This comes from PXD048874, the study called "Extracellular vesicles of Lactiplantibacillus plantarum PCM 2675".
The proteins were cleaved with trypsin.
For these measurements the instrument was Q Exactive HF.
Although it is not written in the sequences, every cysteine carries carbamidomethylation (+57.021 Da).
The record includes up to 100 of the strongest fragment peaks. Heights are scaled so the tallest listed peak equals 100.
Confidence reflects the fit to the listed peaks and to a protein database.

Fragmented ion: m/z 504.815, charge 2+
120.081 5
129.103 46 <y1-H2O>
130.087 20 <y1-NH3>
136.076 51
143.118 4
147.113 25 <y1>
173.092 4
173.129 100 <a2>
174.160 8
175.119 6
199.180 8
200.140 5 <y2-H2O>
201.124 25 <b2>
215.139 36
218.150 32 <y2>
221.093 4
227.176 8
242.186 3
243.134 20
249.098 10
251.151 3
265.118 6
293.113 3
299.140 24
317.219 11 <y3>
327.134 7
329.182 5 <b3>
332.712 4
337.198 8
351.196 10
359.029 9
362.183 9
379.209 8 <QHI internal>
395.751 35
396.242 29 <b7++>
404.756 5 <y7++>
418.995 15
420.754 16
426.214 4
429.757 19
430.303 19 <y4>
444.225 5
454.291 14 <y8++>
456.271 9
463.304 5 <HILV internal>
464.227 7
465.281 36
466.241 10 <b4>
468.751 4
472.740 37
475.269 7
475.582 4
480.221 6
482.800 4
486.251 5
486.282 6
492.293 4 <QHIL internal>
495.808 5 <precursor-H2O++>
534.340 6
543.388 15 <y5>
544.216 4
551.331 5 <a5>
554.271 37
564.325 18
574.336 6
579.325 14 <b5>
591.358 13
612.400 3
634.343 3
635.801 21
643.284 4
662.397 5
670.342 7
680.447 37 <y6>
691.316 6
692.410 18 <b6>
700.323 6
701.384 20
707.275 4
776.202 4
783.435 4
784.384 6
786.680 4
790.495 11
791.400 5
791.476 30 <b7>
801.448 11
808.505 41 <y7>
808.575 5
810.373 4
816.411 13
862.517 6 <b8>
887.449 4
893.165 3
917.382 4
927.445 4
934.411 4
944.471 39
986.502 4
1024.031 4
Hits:
- TVQHILVAK 99%
Chemical formula: C46H81N13O12 | Precursor neutral mass: 1007.615 Da | Cleavage: one end was not made by the enzyme | Order not shown by the fragments: none